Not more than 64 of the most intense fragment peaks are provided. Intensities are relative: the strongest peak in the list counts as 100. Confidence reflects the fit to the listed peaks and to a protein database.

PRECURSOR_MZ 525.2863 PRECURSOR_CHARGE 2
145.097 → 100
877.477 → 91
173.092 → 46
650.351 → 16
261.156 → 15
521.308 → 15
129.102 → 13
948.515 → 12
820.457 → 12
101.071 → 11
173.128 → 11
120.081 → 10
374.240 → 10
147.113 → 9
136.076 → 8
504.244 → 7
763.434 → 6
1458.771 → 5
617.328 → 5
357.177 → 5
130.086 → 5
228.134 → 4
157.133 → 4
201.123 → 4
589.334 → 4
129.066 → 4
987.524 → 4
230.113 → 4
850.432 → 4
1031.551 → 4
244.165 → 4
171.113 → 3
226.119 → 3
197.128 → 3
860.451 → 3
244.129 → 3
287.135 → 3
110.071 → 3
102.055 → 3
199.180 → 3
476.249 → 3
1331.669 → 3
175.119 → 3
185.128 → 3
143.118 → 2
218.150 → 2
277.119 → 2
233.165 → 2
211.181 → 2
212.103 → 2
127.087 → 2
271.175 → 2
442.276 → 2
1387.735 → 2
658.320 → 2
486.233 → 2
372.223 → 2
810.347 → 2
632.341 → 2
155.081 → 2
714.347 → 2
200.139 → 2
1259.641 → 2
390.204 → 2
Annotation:
| m/z | ion |
|---|---|
| 147.113 | y1 |
| 261.156 | y2 |
| 374.240 | y3 |
| 521.308 | y4 |
| 650.351 | y5 |
| 763.434 | y6 |
| 820.457 | y7 |
| 877.477 | y8 |
| 948.515 | y9 |
| 173.092 | b2 |
| 230.113 | b3 |
| 287.135 | b4 |
| 129.102 | y1-H2O |
| 130.086 | y1-NH3 |
| 244.129 | y2-NH3 |
| 632.341 | y5-H2O |
| 860.451 | y8-NH3 |
| 155.081 | b2-H2O |
| 212.103 | b3-H2O |
| 658.320 | b7-H2O |
| 145.097 | a2 |
| 101.071 | int. AG-CO |
| 129.066 | int. AG |
| 143.118 | int. GL-CO |
| 171.113 | int. GL |
| 200.139 | int. LN-CO |
| 228.134 | int. LN |
| 277.119 | int. EF |
| 357.177 | int. GGLE |
| 390.204 | int. LEF |
| 504.244 | int. EFLN |
| 102.055 | Imm-E |
| 120.081 | Imm-F |
Interpretation: TAGGLEFLNK - 99%
Mods: none; Formula: C47H76N12O15; Calculated monoisotopic mass: 1048.5553 Da; Precursor mass error: +2.6 ppm; Cleavages seen: 9 of 9; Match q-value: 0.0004; Neutral mass: 1048.558 Da; Stretches of unproven order: none

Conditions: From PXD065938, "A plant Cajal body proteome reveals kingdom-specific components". This sample is of Nicotiana benthamiana origin. Conditions of this sample: material: leaf nuclear fractions and isolated Cajal bodies; extract: fluorescence-activated sorted nuclei and particles, crosslink reversed; method: label-free, Orbitrap Exploris 480, top20 HCD; pooled peak list. Cleaved with trypsin. Processing: isotope clusters collapsed and converted to charge 1; other peaks left as measured.